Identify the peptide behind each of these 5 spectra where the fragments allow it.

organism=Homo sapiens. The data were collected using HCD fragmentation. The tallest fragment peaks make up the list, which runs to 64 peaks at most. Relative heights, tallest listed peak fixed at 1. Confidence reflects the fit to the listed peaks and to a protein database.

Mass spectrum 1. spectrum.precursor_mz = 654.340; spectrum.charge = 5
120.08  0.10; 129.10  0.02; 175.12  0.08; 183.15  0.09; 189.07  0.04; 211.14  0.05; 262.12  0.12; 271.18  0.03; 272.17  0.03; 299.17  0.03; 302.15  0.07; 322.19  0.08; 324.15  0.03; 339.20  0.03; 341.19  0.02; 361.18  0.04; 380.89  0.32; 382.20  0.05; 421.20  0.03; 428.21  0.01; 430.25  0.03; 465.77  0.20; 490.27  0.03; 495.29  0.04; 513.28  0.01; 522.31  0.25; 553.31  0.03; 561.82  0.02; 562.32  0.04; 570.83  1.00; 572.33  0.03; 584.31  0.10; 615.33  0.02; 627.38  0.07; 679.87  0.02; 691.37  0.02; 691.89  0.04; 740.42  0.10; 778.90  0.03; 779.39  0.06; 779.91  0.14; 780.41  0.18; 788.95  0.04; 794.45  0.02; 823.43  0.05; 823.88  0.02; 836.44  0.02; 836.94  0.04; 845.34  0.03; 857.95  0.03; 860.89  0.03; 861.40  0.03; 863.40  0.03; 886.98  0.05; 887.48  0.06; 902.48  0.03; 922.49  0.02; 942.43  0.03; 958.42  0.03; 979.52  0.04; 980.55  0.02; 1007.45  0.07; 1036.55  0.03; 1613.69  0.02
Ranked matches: {"HLSYTC[Carbamidomethyl]KMGLVSC[Carbamidomethyl]GPPPELPLAQVFGRPR": 0.90}
Modified residues: carbamidomethylation on C6 and carbamidomethylation on C13
Calculated mass: 3266.6515 Da
Order not fixed by the main ion series: H1-P15, Q23-R27
Ions assigned: 120.08 Imm-F, 175.12 y1, 183.15 int. LP-CO, 189.07 int. MG, 211.14 int. LP, 272.17 y2, 299.17 int. AQV, 302.15 int. MGL, 324.15 int. PPE, 380.89 y10+++, 421.20 int. PPPE, 430.25 y7++, 465.77 y8++, 522.31 y9++, 562.32 y10-NH3++, 570.83 y10++, 615.33 y5-NH3, 627.38 y11++, 691.89 y12++, 740.42 y13++, 788.95 y14++

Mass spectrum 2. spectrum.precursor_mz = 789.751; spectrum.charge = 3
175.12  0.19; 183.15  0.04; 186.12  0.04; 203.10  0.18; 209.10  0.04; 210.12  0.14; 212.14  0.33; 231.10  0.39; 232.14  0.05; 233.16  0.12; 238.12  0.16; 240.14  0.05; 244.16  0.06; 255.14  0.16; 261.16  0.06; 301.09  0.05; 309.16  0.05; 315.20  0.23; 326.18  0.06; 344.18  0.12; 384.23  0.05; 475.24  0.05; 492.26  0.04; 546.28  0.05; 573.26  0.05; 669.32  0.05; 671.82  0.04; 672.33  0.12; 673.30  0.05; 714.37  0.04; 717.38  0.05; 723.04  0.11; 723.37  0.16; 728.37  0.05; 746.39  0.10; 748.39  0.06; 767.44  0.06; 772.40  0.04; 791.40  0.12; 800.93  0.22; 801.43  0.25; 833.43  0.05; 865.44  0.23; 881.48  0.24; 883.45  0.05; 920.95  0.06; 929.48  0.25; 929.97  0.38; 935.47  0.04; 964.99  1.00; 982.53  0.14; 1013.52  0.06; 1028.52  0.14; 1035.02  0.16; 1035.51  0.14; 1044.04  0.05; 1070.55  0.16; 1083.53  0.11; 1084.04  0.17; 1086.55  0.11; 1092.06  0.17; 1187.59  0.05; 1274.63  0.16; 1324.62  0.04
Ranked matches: {"ALPRAQ[Deamidated]EGLRPGTLC[Carbamidomethyl]TVAGWGR": 0.45, "ALPR[Deamidated]AQEGLRPGTLC[Carbamidomethyl]TVAGWGR": 0.30, "ALPRAQEGLRPGTLC[Carbamidomethyl]TVAGWGR picked at isotope +1": 0.20}
Ions assigned, assuming the first: 175.12 y1, 232.14 y2, 475.24 y4, 546.28 y5, 728.37 y7-H2O, 746.39 y7, 772.40 y14++, 800.93 y15++, 801.43 y15++ isotope, 865.44 y16++, 920.95 y17-H2O++, 929.97 y17++, 1035.02 y19-NH3++, 1083.53 y20-NH3++, 1084.04 y20-NH3++ isotope, 1092.06 y20++, 1274.63 y12
Probably mixed in: C[Carbamidomethyl]SATGSPTPTLEWTGGPGGQLPAK (3+), giving 315.20 y3, 767.44 y8, 881.48 y10, 982.53 y11

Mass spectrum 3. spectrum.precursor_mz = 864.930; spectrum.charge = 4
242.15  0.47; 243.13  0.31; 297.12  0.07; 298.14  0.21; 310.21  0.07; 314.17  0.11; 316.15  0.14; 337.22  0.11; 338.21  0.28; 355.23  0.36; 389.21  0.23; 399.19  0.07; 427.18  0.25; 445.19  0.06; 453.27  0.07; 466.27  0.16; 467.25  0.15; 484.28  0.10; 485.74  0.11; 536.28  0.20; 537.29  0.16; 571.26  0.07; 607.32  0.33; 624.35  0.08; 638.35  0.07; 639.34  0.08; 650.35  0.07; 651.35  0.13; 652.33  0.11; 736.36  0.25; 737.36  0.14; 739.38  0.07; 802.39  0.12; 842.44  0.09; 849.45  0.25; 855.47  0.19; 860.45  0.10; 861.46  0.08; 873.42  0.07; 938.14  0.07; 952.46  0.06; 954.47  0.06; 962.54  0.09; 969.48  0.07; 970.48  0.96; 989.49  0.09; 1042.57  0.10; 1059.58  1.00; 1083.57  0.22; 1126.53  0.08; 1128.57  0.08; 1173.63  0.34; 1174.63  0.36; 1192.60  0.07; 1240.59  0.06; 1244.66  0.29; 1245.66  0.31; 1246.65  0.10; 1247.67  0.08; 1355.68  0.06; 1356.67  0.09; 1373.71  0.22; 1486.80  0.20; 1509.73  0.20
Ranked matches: {"RYLTESYGTGQDIDDRIVEANPLLEAFGNAK picked at isotope +1": 0.65, "RYLTESYGTGQ[Deamidated]DIDDRIVEANPLLEAFGNAK": 0.20}
Ions assigned, assuming the first: 314.17 int. LEA, 389.21 y4, 453.27 int. PLLE, 536.28 y5, 607.32 y6, 736.36 y7, 849.45 y8, 1042.57 y10-NH3, 1059.58 y10, 1173.63 y11, 1174.63 y11 isotope, 1244.66 y12, 1245.66 y12 isotope, 1356.67 y13-NH3, 1373.71 y13

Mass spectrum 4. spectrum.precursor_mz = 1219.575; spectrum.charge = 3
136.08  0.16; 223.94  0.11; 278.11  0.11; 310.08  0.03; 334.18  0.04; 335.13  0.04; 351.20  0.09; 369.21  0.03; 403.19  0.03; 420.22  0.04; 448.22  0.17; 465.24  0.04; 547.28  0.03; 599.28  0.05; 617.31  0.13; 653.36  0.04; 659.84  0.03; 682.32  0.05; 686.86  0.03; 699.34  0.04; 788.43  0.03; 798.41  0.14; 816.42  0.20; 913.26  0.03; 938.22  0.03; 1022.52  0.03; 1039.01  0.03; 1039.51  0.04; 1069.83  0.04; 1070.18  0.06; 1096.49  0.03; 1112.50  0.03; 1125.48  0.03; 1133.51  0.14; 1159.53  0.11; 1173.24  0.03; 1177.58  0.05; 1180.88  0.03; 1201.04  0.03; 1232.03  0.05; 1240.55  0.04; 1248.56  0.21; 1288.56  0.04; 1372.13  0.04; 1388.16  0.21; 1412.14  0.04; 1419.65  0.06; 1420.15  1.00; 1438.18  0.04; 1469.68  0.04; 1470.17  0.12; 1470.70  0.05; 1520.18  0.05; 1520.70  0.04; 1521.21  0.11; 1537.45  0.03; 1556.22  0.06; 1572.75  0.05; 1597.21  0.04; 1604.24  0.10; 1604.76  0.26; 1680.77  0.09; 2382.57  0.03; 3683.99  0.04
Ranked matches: {"IGYNPATVPFVPISGWHGDNMLEPSPNMPWFKG picked at isotope +1": 0.55}
Ions assigned: 136.08 Imm-Y, 334.18 b3, 335.13 int. GYN, 351.20 y3, 369.21 int. PATV, 420.22 a4, 448.22 b4, 599.28 b6-NH3, 617.31 y5-NH3, 699.34 b7-H2O, 788.43 a8, 798.41 b8-H2O, 816.42 b8, 1240.55 y22-NH3++, 1372.13 y24++, 1412.14 y25-NH3++, 1470.17 y26++, 1520.70 y27++, 1521.21 y27++ isotope, 1556.22 y28++, 1604.76 y29++

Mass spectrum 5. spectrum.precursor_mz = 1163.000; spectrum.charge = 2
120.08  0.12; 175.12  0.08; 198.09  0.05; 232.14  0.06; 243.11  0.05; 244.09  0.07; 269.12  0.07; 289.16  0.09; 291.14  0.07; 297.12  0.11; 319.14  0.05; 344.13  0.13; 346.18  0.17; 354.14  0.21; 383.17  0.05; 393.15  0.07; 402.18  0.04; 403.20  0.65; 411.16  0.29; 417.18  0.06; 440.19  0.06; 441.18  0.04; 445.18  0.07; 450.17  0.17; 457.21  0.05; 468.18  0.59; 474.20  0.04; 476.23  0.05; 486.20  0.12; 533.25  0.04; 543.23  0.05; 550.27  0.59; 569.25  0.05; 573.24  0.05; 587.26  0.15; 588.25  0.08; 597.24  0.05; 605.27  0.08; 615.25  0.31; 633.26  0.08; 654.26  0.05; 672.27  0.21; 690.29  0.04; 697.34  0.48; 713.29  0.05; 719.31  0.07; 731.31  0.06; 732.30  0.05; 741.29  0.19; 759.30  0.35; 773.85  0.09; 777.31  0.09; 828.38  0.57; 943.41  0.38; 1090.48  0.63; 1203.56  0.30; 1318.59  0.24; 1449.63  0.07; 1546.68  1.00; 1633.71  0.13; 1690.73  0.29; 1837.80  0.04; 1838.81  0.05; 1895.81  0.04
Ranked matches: {"[Acetyl]-SGSPSFSSPMDIFDMFFGGGGR": 0.99}
Modified residues: acetylation on the N-terminus
Calculated mass: 2323.9878 Da
Order not fixed by the main ion series: S1-S7
Ions assigned: 120.08 Imm-F, 175.12 y1, 232.14 y2, 289.16 y3, 319.14 int. FGGG, 344.13 int. PMD, 346.18 y4, 403.20 y5, 457.21 int. PMDI, 533.25 y6-NH3, 550.27 y6, 697.34 y7, 719.31 int. PMDIFD, 773.85 y14++, 828.38 y8, 943.41 y9, 1090.48 y10, 1203.56 y11, 1318.59 y12, 1449.63 y13, 1546.68 y14, 1633.71 y15